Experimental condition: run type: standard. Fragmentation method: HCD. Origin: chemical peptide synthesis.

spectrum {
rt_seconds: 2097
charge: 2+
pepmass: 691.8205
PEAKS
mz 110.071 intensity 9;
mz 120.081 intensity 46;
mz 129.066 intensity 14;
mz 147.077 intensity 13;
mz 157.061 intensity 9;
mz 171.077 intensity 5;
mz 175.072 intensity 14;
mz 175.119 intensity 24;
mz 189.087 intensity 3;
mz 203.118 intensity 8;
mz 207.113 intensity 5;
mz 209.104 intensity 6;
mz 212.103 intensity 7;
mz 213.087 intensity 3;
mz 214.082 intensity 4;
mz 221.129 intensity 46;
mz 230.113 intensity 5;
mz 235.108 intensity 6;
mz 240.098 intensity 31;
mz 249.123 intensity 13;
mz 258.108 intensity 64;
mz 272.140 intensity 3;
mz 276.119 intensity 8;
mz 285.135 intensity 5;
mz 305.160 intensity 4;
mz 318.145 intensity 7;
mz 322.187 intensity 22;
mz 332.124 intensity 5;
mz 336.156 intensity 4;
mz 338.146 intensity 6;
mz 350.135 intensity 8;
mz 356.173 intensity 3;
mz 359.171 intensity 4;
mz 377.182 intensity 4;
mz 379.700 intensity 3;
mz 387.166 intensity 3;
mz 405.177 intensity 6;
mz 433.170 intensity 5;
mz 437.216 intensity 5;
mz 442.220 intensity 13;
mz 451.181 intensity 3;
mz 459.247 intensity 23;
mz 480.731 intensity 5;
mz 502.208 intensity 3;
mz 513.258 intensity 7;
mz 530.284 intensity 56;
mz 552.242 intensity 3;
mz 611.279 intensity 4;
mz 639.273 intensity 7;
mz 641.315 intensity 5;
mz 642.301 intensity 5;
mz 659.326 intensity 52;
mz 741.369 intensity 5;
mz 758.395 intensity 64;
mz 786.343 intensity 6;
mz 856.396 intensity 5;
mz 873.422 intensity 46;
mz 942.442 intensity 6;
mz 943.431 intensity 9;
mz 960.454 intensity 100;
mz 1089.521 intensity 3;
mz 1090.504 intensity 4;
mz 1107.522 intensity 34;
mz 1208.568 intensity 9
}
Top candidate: SSTFSDVEAHFR [near certain]
Modified residues: none
Formula: C60H87N17O21
Bonds covered: 10 of 11
Measured neutral mass: 1381.626 Da
Stretches of unproven order: none
Peak identities: 960.454 [y8] | 758.395 [y6] | 258.108 [b3-H2O] | 530.284 [y4] | 659.326 [y5] | 873.422 [y7] | 221.129 [int. TF-CO] | 120.081 [imm. F] | 1107.522 [y9] | 175.119 [y1] | 459.247 [y3] | 322.187 [y2] | 175.072 [b2] | 442.220 [y3-NH3] | 249.123 [int. TF] | 147.077 [a2] | 110.071 [imm. H] | 1208.568 [y10] | 943.431 [y8-NH3] | 157.061 [b2-H2O] | 276.119 [b3] | 350.135 [int. FSD] | 318.145 [int. STF-H2O] | 513.258 [y4-NH3] | 209.104 [int. AH] | 942.442 [y8-H2O] | 235.108 [int. FS] | 405.177 [b4-H2O] | 338.146 [int. EAH] | 641.315 [y5-H2O] | 171.077 [int. ST-H2O] | 642.301 [y5-NH3] | 480.731 [y8 2+] | 285.135 [int. HF] | 856.396 [y7-NH3] | 437.216 [y7 2+] | 332.124 [int. FSD-H2O] | 207.113 [int. FS-CO] | 741.369 [y6-NH3] | 305.160 [y2-NH3] | 336.156 [int. STF] | 1090.504 [y9-NH3] | 379.700 [y6 2+] | 356.173 [int. AHF] | 451.181 [int. TFSD] | 189.087 [int. ST] | 1089.521 [y9-H2O]